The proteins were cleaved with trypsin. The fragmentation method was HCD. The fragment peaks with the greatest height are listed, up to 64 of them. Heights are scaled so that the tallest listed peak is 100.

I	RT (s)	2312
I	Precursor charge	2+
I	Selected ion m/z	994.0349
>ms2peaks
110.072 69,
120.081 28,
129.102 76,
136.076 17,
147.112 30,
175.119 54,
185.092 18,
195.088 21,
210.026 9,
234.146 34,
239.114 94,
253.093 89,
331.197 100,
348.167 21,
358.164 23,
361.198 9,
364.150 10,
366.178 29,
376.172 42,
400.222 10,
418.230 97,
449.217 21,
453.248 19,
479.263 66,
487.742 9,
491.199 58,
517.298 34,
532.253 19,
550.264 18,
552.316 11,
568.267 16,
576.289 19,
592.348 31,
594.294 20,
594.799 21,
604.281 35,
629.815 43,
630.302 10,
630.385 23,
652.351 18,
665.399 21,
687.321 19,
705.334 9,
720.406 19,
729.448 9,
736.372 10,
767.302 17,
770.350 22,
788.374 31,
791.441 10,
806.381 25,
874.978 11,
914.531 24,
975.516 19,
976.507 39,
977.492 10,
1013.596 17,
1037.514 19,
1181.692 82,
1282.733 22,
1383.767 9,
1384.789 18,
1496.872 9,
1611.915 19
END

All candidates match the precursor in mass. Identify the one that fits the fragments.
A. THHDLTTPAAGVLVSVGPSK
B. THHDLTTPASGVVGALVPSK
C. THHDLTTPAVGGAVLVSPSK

Candidate C.

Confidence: confident
Peak assignments: y3 331.197; y4 418.230; b2 239.114; internal-HD 253.093; y13 1181.692; y1-H2O 129.102; H immonium 110.072; b4 491.199; b13++ 629.815; b3 376.172; b5 604.281; y5 517.298; y2 234.146; b7-H2O 788.374; y1 147.112; internal-HDL 366.178; b7 806.381; y10 914.531; b3-H2O 358.164; y6 630.385; y14 1282.733; b12++ iso1 594.799; b12++ 594.294; a5 576.289; b6-H2O 687.321; internal-PAVGGA 453.248; y17 1611.915; internal-SP 185.092; y11 1013.596; y18++ 874.978; y4-H2O 400.222; y7 729.448; b6 705.334; y16 1496.872; y15 1383.767